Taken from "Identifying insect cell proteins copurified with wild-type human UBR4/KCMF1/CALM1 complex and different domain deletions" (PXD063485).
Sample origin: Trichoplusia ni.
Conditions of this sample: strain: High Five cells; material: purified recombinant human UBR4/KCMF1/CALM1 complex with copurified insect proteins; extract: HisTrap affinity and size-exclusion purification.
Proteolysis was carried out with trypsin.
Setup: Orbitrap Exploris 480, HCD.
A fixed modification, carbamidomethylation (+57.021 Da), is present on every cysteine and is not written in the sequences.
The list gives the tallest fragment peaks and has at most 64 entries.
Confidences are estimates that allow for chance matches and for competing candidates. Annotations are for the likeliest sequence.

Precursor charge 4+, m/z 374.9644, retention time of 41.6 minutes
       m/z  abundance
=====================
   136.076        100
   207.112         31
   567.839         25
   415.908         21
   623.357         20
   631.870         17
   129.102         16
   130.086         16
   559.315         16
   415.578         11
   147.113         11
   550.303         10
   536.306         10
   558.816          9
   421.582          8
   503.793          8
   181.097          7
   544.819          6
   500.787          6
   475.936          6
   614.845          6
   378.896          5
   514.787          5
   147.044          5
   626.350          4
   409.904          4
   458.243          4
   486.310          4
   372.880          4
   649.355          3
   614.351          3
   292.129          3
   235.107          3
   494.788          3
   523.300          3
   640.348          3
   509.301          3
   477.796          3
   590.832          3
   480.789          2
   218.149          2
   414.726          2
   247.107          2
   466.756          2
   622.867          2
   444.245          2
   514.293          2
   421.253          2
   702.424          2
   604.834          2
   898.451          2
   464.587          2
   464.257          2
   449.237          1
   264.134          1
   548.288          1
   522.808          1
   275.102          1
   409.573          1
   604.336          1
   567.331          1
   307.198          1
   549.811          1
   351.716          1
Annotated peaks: 147.113 is y1; 218.149 is y2; 702.424 is y7; 351.716 is y7^2+; 486.310 is y9^2+; 567.839 is y10^2+; 378.896 is y10^3+; 631.870 is y11^2+; 421.582 is y11^3+; 475.936 is y12^3+; 235.107 is b2; 640.348 is b11^2+; 129.102 is y1-H2O; 130.086 is y1-NH3; 421.253 is y8-NH3^2+; 477.796 is y9-NH3^2+; 622.867 is y11-H2O^2+; 623.357 is y11-NH3^2+; 207.112 is a2; 264.134 is internal-YQ-CO; 292.129 is internal-YQ; 136.076 is imm. Y
Candidates, best first:
* AYQYLRGARSIAK (confident, 99%)
Modified residues: none | Monoisotopic mass: 1495.8259 Da | Matched intensity: 60% | Cleavages seen: 7 of 12 | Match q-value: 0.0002 | Source protein: 60S ribosomal protein L13 (LOC113497028, A0A7E5VV98) | Position in protein: 176-188 | Neutral mass: 1495.828 Da | Order taken from the database: L5-R6, G7-I11